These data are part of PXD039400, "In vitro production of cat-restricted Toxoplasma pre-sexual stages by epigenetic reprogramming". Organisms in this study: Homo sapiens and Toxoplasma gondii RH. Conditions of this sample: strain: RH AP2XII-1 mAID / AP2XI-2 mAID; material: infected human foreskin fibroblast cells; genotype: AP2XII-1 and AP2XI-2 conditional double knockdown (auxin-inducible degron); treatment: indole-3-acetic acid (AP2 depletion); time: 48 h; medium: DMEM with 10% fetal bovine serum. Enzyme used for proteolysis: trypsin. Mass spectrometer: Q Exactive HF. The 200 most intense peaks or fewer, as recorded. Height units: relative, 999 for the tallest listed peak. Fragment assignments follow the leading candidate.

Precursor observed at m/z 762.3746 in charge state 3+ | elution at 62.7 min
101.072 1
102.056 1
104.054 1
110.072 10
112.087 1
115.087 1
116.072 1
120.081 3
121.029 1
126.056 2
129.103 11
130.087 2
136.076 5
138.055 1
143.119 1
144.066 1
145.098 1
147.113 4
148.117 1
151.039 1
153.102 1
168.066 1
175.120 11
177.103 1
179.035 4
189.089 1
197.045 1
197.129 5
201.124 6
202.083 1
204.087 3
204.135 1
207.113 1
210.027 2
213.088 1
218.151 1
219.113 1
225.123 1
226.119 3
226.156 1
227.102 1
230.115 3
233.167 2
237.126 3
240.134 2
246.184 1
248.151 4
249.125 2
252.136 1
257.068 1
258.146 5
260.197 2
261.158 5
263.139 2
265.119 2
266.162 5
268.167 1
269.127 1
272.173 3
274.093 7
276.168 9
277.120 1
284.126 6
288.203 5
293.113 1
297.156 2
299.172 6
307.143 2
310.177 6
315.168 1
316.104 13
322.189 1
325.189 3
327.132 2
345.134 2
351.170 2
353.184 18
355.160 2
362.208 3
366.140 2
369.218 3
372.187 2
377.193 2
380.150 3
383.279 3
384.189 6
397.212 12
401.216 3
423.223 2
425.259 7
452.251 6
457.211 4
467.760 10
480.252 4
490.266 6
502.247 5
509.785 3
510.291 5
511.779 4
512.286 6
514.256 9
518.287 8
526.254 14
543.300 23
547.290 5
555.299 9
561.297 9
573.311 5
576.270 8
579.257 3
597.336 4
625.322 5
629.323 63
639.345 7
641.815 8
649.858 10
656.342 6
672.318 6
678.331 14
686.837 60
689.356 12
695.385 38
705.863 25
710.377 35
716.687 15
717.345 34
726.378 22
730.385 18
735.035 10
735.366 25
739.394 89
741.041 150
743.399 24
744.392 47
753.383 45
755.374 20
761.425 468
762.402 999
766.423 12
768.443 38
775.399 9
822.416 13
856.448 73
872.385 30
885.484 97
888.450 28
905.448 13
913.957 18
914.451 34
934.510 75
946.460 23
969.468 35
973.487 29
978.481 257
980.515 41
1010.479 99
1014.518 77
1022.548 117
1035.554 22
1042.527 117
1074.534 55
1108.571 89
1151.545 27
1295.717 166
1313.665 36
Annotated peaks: [(175.120, "y1 +R"), (276.168, "y2 +T"), (518.287, "y4 +LE"), (768.443, "y6 +LH"), (980.515, "y8 +PD"), (888.450, "y14 2+"), (1010.479, "y16 2+ +ED"), (1074.534, "y17 2+ +K"), (716.687, "y17 3+"), (266.162, "b2 +HK"), (856.448, "y14-CH4SO 2+"), (978.481, "y16-CH4SO 2+"), (1042.527, "y17-CH4SO 2+"), (248.151, "b2-H2O"), (377.193, "b3-H2O"), (741.041, "p-CH4SO 3+"), (102.056, "immonium E"), (104.054, "immonium M"), (110.072, "immonium H"), (112.087, "immonium R-NH3"), (136.076, "immonium Y")]
ID: HKEDYESLM[Oxidation]RPDLHLETR
Probability: 90%
Chemical formula: C97H153N29O33S
Precursor error: +5.0 ppm
Matched intensity: 22%
Bond coverage: 8 of 17
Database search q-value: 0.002
From protein: Eukaryotic translation initiation factor 3 subunit 10, putative (BN1205_047740, B9PUT9)
Organism: Toxoplasma gondii
Observed mass: 2284.102 Da
Order not shown by the fragments: E3-D4, Y5-R10, P11-D12, L13-H14, L15-E16
Looks chimeric with: LPGELEPVQATQNK (2+, m/z 762.41): y1 147.113, y2 261.158, b3 268.167, b4 397.212, y4 490.266, b5 510.291, y6 689.356, y8 885.484